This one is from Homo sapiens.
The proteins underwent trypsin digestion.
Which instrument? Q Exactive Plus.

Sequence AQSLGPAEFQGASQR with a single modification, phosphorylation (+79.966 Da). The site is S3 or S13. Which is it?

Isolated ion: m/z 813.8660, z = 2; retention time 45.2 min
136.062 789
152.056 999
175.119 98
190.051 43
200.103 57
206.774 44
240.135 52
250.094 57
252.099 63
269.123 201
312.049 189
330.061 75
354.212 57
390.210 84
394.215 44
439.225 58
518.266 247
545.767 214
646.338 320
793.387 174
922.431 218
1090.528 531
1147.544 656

Supporting ion data: y6 at 646.338, y10 at 1090.528 and y11 at 1147.544. Fit: S3, not S13. The modification resides on S3; written in full, AQS(+79.97)LGPAEFQGASQR.

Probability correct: 99%
Fragment matches:
y11	1147.54
y10	1090.53
y6	646.34
y5	518.27
y8	922.43
y10²⁺	545.77
b3-H3PO4	269.12
y7	793.39
y1	175.12
y3	390.21
b5-H3PO4	439.23
b2	200.10